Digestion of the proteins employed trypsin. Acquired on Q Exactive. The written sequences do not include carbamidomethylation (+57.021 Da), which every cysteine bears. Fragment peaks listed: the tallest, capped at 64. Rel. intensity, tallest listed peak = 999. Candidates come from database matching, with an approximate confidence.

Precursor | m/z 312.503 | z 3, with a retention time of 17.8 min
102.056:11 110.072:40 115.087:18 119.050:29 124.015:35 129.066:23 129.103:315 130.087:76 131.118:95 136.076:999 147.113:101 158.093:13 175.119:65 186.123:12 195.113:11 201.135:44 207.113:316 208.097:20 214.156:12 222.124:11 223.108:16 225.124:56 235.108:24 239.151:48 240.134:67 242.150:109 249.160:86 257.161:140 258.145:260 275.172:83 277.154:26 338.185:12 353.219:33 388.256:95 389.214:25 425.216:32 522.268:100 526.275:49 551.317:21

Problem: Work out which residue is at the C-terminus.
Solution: The residue is arginine (R).

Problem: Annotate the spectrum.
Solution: 175.119 (y1 +R), 338.185 (y2 +Y), 425.216 (y3 +S), 522.268 (y4 +P), 158.093 (y1-NH3), 102.056 (a1), 258.145 (a3), 136.076 (imm Y)

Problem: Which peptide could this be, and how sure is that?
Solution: EGVKPSYR
Assignment confidence: 95%

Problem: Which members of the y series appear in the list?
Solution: y1, y2, y3 and y4.

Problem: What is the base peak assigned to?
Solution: That's imm Y at m/z 136.076, in other words the immonium ion of tyrosine.

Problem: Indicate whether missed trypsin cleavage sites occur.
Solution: No.

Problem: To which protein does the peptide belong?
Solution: Transporter (FUT82_04500, A0A0B7GXT0, Treponema phagedenis), residues 183 to 190.